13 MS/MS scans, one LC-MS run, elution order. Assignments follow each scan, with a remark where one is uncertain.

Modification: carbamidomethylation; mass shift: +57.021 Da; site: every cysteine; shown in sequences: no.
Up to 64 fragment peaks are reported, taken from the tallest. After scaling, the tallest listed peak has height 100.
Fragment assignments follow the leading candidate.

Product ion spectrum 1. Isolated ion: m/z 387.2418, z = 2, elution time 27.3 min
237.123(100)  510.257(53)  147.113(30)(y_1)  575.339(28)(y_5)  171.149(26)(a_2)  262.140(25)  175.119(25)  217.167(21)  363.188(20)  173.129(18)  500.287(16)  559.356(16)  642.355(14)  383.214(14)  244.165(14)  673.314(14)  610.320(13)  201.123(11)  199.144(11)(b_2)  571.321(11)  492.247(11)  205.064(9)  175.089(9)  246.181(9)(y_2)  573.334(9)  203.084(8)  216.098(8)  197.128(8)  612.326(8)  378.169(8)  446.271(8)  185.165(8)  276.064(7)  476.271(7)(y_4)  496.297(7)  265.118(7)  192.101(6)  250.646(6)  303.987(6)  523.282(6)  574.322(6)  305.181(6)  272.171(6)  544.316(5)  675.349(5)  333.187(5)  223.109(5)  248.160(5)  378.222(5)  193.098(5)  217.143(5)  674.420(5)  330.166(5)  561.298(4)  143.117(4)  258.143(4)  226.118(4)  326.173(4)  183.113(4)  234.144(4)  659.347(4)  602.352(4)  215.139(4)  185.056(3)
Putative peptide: VVVTEVK
Match confidence: favoured
Lower-ranked matches: none in contention

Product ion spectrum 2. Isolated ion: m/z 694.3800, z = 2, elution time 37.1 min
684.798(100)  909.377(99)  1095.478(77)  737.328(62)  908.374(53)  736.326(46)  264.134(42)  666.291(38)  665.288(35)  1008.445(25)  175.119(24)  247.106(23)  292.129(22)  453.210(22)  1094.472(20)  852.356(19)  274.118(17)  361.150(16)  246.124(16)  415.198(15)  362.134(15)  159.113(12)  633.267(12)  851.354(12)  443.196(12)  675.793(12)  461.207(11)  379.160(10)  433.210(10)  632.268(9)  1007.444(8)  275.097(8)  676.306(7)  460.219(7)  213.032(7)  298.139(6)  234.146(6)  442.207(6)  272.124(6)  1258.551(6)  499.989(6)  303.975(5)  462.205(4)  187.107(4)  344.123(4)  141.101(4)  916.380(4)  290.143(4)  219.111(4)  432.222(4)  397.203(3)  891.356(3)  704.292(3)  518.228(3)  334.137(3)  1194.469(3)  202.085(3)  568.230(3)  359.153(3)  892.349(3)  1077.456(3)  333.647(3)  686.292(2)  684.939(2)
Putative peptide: no reliable match
Several fragments fit a peptide of similar m/z: QYSVGDAPDYDR (2+), giving y_1 175.12, b_2 292.13, b_3 379.16, y_3 453.21, y_5 665.29, y_6 736.33, y_7 851.35, y_8 908.37, y_9 1007.44, y_10 1094.47

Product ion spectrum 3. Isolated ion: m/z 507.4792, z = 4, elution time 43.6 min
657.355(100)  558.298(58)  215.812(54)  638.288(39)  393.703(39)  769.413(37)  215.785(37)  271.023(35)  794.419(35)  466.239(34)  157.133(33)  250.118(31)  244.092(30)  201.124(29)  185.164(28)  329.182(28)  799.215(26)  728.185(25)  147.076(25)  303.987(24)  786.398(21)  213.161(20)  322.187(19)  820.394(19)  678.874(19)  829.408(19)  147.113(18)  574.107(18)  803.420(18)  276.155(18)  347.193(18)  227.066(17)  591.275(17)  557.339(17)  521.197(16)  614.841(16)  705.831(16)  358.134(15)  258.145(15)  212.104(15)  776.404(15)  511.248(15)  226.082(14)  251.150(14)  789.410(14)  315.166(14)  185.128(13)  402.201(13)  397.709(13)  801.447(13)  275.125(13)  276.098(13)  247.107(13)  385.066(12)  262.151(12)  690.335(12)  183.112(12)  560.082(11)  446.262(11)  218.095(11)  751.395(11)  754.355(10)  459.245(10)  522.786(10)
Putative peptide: none found

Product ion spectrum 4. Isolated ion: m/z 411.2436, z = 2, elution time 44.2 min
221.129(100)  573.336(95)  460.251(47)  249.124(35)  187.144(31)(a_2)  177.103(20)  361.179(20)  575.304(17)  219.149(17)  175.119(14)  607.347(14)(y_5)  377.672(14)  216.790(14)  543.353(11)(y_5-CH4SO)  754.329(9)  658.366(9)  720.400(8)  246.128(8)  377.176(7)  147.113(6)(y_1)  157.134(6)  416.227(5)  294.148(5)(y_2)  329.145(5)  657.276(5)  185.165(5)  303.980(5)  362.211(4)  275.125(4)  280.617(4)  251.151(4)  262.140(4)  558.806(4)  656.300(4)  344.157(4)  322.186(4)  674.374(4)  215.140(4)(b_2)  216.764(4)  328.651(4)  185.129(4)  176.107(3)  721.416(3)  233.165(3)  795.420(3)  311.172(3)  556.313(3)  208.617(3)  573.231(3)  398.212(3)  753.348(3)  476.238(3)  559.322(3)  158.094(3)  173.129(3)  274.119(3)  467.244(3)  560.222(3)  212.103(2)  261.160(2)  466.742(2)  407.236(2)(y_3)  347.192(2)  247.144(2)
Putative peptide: TISLIM(+15.99)K
Match confidence: outside chance
Lower-ranked matches: none in contention

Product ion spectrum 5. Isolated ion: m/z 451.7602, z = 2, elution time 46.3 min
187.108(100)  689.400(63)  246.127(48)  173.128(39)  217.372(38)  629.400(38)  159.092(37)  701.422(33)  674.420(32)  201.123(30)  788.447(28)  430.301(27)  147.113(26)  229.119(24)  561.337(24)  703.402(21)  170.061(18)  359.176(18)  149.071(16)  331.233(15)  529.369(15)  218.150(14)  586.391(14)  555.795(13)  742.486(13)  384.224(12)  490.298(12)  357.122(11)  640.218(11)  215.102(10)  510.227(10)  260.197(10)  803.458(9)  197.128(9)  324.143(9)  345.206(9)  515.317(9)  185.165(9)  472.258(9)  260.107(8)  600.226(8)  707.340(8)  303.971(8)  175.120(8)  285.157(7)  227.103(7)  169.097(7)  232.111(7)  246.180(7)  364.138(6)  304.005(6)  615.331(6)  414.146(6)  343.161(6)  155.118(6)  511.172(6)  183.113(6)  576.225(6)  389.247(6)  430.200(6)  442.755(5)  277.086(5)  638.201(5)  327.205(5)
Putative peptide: no confident match
Several fragments fit a peptide of similar m/z: LSDGVAVLK (2+), giving y_1 147.11, b_2 201.12, y_2 260.20, y_4 430.30, y_5 529.37, y_6 586.39, y_7 701.42, y_8 788.45

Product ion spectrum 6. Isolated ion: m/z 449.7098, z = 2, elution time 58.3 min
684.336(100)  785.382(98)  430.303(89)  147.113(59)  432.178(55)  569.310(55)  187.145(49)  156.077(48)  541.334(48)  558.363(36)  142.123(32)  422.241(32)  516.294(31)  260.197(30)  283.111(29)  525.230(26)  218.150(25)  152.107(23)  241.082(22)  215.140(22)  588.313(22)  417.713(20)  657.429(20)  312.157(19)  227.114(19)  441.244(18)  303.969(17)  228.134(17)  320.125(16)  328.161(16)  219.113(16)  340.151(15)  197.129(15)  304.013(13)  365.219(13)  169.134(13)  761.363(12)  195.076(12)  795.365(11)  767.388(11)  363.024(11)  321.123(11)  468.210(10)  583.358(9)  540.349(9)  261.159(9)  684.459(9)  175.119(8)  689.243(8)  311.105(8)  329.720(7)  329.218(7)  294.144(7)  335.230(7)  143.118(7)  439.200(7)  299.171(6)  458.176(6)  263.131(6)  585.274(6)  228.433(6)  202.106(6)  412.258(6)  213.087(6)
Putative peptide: no reliable match

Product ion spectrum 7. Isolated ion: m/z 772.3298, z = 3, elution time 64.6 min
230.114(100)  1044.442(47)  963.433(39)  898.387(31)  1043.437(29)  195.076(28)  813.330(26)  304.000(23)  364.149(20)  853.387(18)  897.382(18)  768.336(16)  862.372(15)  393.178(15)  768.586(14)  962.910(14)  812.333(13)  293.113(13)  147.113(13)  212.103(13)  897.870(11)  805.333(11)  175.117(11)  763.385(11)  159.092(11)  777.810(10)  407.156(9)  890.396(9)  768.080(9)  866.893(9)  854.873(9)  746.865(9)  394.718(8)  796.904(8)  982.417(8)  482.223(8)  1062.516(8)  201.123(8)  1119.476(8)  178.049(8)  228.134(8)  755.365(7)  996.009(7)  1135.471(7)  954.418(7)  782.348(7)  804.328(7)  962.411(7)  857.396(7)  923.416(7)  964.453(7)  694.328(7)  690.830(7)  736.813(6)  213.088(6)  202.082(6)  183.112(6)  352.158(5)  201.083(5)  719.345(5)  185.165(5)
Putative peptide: unknown

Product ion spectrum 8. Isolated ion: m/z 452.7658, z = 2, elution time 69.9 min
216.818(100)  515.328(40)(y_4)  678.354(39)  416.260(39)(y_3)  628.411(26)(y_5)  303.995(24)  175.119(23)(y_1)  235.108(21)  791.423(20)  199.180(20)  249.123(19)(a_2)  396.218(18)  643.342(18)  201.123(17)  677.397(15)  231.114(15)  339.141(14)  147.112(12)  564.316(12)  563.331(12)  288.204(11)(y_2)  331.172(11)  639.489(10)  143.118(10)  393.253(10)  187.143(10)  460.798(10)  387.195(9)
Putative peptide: EFLVQLR
Match confidence: probable
Lower-ranked matches: none in contention

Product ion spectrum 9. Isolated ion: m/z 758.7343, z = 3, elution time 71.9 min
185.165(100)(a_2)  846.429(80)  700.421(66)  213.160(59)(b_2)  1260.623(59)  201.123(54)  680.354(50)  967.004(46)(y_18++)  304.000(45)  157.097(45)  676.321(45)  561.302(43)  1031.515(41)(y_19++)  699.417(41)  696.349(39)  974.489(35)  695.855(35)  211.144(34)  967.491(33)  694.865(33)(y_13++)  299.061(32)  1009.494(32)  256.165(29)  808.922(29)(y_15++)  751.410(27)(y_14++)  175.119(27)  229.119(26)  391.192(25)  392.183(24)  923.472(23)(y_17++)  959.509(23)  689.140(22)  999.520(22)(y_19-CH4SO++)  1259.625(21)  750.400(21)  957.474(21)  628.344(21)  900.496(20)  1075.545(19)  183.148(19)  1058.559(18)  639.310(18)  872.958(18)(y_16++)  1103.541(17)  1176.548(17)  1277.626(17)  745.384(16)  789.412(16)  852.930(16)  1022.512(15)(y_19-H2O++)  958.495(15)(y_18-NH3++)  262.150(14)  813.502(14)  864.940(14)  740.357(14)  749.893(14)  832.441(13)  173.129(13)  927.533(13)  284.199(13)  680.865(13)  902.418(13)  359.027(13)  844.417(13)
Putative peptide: VIESTQDLGNDLAGVM(+15.99)ALQRK
Match confidence: probable
Lower-ranked matches: none in contention

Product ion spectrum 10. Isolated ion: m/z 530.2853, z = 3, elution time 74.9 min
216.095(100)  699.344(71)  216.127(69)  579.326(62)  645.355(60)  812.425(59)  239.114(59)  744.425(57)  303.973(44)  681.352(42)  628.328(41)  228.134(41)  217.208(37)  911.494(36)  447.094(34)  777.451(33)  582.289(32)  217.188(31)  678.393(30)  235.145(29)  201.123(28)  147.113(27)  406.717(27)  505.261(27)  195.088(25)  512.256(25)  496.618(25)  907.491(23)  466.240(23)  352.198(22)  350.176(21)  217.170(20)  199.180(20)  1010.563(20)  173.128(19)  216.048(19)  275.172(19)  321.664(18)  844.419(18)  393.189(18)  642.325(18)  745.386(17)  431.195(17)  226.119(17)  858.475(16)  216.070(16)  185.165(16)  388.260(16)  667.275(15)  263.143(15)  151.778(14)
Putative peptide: no peptide assigned

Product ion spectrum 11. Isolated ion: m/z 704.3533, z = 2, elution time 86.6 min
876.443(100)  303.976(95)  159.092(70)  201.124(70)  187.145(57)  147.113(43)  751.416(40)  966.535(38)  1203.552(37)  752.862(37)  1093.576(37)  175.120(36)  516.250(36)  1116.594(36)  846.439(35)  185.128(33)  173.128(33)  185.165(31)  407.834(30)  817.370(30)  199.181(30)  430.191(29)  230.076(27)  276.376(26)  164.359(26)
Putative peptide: unidentified

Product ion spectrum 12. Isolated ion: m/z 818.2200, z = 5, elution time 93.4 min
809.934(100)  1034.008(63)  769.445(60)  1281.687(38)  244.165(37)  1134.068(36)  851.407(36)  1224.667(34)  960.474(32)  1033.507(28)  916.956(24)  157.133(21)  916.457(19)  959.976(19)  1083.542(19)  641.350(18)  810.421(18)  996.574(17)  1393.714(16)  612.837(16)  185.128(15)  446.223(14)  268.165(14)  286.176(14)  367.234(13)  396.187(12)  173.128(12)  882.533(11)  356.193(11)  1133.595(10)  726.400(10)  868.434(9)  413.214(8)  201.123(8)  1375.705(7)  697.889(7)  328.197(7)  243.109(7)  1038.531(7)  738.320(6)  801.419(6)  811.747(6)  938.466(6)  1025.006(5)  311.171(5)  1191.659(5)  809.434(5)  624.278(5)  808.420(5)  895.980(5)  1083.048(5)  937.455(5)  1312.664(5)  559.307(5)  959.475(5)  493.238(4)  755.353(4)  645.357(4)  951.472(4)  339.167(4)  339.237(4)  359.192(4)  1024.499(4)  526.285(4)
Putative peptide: unassigned

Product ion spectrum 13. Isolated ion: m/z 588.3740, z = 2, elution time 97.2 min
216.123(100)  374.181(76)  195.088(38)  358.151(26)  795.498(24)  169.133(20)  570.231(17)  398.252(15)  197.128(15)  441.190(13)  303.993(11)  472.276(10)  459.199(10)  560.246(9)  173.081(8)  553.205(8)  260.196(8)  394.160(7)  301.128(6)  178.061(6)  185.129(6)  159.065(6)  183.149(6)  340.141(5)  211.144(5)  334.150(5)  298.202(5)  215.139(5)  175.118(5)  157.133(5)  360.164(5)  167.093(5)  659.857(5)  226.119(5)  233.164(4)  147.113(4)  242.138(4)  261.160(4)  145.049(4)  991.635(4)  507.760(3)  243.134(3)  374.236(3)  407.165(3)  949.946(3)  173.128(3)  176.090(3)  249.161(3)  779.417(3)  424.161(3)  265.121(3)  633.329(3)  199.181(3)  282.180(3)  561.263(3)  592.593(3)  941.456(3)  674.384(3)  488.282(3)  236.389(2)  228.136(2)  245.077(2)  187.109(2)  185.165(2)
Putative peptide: none found

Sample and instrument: The analysed material came from Bos taurus. Peptides were generated by digestion with trypsin. Spectra from Q Exactive HF, fragmentation method HCD.